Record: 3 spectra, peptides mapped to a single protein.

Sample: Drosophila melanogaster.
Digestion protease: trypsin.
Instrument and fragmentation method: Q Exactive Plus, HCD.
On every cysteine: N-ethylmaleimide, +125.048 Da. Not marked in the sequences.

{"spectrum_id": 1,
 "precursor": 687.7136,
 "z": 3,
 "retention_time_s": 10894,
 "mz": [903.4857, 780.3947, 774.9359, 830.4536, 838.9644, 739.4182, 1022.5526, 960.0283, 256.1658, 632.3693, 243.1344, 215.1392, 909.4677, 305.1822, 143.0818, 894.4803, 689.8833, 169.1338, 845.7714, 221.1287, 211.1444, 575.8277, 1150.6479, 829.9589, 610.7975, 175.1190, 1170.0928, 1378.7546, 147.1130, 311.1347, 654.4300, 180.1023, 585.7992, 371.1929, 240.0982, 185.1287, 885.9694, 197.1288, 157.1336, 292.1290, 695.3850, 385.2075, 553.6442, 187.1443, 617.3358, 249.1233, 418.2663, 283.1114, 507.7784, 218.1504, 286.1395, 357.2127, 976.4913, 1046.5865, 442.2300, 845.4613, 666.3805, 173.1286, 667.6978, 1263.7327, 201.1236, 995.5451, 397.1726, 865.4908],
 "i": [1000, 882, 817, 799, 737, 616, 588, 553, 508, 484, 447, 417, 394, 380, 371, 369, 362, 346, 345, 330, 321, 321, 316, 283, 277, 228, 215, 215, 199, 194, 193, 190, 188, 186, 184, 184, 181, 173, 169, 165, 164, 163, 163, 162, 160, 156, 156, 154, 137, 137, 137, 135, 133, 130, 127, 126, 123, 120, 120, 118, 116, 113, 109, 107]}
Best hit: AALEQAVDIKIENFTISAK (0.99)
What each peak is:
m/z 147.1130: y1 +K
m/z 218.1504: y2 +A
m/z 305.1822: y3 +S
m/z 418.2663: y4 +I
m/z 666.3805: y6 +FT
m/z 909.4677: y8 +EN
m/z 1022.5526: y9 +I
m/z 1150.6479: y10 +K
m/z 575.8277: y10^2
m/z 1263.7327: y11 +I
m/z 632.3693: y11^2
m/z 1378.7546: y12 +D
m/z 689.8833: y12^2
m/z 739.4182: y13^2 +V
m/z 774.9359: y14^2 +A
m/z 838.9644: y15^2 +Q
m/z 903.4857: y16^2 +E
m/z 960.0283: y17^2 +L
m/z 995.5451: y18^2 +A
m/z 143.0818: b2 +AA
m/z 256.1658: b3 +L
m/z 385.2075: b4 +E
m/z 201.1236: y2-NH3
m/z 829.9589: y15-H2O^2
m/z 830.4536: y15-NH3^2
m/z 894.4803: y16-H2O^2
m/z 780.3947: b8-H2O
m/z 357.2127: a4
m/z 157.1336: internal AL-CO
m/z 185.1287: internal AL
m/z 187.1443: internal TI-CO
m/z 197.1288: internal TI-H2O
m/z 215.1392: internal TI
m/z 221.1287: internal FT-CO
m/z 243.1344: internal LE
m/z 249.1233: internal FT
m/z 286.1395: internal AVD
m/z 371.1929: internal LEQ
m/z 442.2300: internal ALEQ

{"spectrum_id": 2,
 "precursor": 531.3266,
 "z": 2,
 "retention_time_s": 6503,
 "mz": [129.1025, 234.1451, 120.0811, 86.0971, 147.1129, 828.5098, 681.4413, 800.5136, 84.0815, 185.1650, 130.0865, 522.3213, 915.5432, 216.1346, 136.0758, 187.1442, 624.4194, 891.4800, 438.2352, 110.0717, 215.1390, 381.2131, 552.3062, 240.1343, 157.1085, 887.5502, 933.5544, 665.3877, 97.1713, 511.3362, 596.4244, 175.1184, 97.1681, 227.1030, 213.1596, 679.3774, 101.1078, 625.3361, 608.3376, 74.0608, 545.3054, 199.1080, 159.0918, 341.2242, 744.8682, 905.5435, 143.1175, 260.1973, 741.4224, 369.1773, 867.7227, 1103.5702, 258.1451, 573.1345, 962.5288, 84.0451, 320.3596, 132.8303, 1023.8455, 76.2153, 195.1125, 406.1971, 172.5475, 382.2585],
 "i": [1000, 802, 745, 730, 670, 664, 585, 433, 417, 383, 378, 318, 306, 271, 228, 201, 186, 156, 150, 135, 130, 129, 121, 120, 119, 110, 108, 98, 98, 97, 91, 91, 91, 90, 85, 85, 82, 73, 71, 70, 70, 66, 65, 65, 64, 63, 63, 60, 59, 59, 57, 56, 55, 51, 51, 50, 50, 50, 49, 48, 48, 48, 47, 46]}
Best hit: RILAGLGFSK (0.99)
What each peak is:
m/z 147.1129: y1 +K
m/z 234.1451: y2 +S
m/z 381.2131: y3 +F
m/z 438.2352: y4 +G
m/z 608.3376: y6 +GL
m/z 679.3774: y7 +A
m/z 905.5435: y9 +IL
m/z 511.3362: b5
m/z 624.4194: b6 +L
m/z 681.4413: b7 +G
m/z 341.2242: b7^2
m/z 828.5098: b8 +F
m/z 915.5432: b9 +S
m/z 129.1025: y1-H2O
m/z 130.0865: y1-NH3
m/z 216.1346: y2-H2O
m/z 596.4244: a6
m/z 800.5136: a8
m/z 887.5502: a9
m/z 522.3213: parent-H2O^2
m/z 84.0815: K-NH3 immonium
m/z 86.0971: L/I immonium
m/z 101.1078: K immonium
m/z 120.0811: F immonium

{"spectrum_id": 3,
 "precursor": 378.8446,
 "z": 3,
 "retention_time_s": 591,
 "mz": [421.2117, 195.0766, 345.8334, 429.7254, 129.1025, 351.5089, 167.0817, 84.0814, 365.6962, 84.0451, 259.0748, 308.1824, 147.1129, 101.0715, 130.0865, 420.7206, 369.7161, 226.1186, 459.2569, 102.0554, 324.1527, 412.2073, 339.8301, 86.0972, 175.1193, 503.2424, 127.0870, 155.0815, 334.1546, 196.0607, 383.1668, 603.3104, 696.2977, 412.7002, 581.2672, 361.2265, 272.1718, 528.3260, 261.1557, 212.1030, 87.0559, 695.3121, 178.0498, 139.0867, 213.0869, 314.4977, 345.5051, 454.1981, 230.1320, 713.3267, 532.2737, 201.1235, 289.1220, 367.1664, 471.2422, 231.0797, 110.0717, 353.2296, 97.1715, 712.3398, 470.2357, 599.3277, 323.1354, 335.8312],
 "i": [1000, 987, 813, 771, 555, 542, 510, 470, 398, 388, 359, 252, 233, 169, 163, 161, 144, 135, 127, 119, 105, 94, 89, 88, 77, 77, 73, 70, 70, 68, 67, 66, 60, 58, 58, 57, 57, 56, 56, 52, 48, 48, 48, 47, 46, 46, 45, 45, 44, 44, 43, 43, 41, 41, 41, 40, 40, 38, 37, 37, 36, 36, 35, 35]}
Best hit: EM(+15.99)QDRPTNK (0.99)
What each peak is:
m/z 147.1129: y1 +K
m/z 261.1557: y2 +N
m/z 459.2569: y4 +PT
m/z 230.1320: y4^2
m/z 308.1824: y5^2 +R
m/z 365.6962: y6^2 +D
m/z 429.7254: y7^2 +Q
m/z 503.2424: y8^2 +M(+15.99)
m/z 335.8312: y8^3
m/z 129.1025: y1-H2O
m/z 130.0865: y1-NH3
m/z 420.7206: y7-H2O^2
m/z 421.2117: y7-NH3^2
m/z 471.2422: y8-CH4SO^2
m/z 213.0869: b2-CH4SO
m/z 259.0748: b2-H2O
m/z 102.0554: a1
m/z 470.2357: internal DRPT
m/z 84.0451: E-H2O immonium
m/z 84.0814: K-NH3 immonium
m/z 87.0559: N immonium
m/z 101.0715: Q immonium

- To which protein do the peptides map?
  ATP-binding cassette sub-family F member 1 (Dmel\CG1703, Q9VYW4).

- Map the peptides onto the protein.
  AALEQAVDIKIENFTISAK (344-362), RILAGLGFSK (481-490), EMQDRPTNK (491-499).

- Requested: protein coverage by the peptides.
  The sequence coverage is 38 of 901 residues, equal to 4%.